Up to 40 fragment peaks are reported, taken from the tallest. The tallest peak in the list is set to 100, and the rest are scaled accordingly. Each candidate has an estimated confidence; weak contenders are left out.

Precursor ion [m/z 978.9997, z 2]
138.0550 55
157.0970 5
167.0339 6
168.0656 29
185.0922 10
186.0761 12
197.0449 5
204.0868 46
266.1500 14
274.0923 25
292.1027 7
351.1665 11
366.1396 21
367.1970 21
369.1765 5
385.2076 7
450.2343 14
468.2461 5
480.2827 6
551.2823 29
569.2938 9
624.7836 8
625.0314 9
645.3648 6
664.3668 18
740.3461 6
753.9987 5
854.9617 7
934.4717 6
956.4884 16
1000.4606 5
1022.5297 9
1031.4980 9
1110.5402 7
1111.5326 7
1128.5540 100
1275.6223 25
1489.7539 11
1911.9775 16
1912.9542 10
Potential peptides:
1) (+26.02)-SAPSVTLFPPSSEELGANK (low)
Neutral mass: 1955.985 Da
Annotated peaks: 157.0970 (a2); 185.0922 (b2); 351.1665 (b4-H2O); 369.1765 (b4); 385.2076 (int PSVT); 450.2343 (b5-H2O); 468.2461 (b5); 551.2823 (b6-H2O); 569.2938 (b6); 645.3648 (int PSVTLF); 664.3668 (b7-H2O); 1031.4980 (y10); 1110.5402 (y11-H2O); 1111.5326 (y11-NH3); 1128.5540 (y11); 1275.6223 (y12); 1489.7539 (y14)

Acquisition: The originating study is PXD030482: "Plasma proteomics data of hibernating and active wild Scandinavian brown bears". Material from Ursus arctos arctos was analysed. Conditions of this sample: material: blood plasma (EDTA); extract: 50K MWCO filter permeate. Protease for the digest: trypsin. Setup: Q Exactive HF, HCD.